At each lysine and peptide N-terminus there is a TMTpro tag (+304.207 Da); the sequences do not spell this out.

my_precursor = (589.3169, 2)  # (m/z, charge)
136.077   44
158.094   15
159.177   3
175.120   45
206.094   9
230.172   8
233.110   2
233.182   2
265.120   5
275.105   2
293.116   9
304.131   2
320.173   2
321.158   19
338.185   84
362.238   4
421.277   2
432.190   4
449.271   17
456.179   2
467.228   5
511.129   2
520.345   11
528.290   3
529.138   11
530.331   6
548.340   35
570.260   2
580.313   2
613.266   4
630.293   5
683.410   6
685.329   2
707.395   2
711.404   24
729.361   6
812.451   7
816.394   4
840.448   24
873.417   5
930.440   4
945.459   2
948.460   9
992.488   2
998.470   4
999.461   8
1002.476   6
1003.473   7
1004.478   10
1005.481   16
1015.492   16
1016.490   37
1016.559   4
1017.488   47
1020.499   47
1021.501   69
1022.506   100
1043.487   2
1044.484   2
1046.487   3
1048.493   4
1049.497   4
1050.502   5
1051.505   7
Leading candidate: GSVYEYR
Certainty: confident, 99%
Other candidates: n/a
Calculated monoisotopic mass: 1176.6100 Da
Mass error: +7.9 ppm
Bonds covered: 6 of 6
Species: Mus musculus
Residues the ladder does not order: none
Peak assignments:
136.077   44 [imm(Y)]
158.094   15 [y1-NH3]
159.177   3 [unassigned]
175.120   45 [y1]
206.094   9 [unassigned]
230.172   8 [unassigned]
233.110   2 [unassigned]
233.182   2 [unassigned]
265.120   5 [int. YE-CO]
275.105   2 [int. YE-H2O]
293.116   9 [int. YE]
304.131   2 [unassigned]
320.173   2 [y2-H2O]
321.158   19 [y2-NH3]
338.185   84 [y2]
362.238   4 [b1]
421.277   2 [a2]
432.190   4 [unassigned]
449.271   17 [b2]
456.179   2 [int. YEY]
467.228   5 [y3]
511.129   2 [unassigned]
520.345   11 [a3]
528.290   3 [unassigned]
529.138   11 [unassigned]
530.331   6 [b3-H2O]
548.340   35 [b3]
570.260   2 [unassigned]
580.313   2 [precursor-H2O++]
613.266   4 [y4-NH3]
630.293   5 [y4]
683.410   6 [a4]
685.329   2 [unassigned]
707.395   2 [unassigned]
711.404   24 [b4]
729.361   6 [y5]
812.451   7 [a5]
816.394   4 [y6]
840.448   24 [b5]
873.417   5 [unassigned]
930.440   4 [unassigned]
945.459   2 [unassigned]
948.460   9 [unassigned]
992.488   2 [unassigned]
998.470   4 [unassigned]
999.461   8 [unassigned]
1002.476   6 [unassigned]
1003.473   7 [unassigned]
1004.478   10 [unassigned]
1005.481   16 [unassigned]
1015.492   16 [unassigned]
1016.490   37 [unassigned]
1016.559   4 [unassigned]
1017.488   47 [unassigned]
1020.499   47 [unassigned]
1021.501   69 [unassigned]
1022.506   100 [unassigned]
1043.487   2 [unassigned]
1044.484   2 [unassigned]
1046.487   3 [unassigned]
1048.493   4 [unassigned]
1049.497   4 [unassigned]
1050.502   5 [unassigned]
1051.505   7 [unassigned]

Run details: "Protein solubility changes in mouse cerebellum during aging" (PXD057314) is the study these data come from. This sample is of Mus musculus origin. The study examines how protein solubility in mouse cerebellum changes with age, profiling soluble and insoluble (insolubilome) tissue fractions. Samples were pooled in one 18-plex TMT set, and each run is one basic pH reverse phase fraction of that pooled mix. Tissue fractions separated on short gels, in-gel trypsin digestion, TMT 18-plex labelling, pooling, basic pH RP offline fractionation, then nano C18 RP LC-MS/MS (90 min) on Orbitrap Exploris 480 in data-dependent HCD mode. Recorded for this sample: run type: fraction series; material: cerebellum; fraction: 54. The proteins underwent trypsin digestion. How were the spectra acquired? On Orbitrap Exploris 480, using HCD.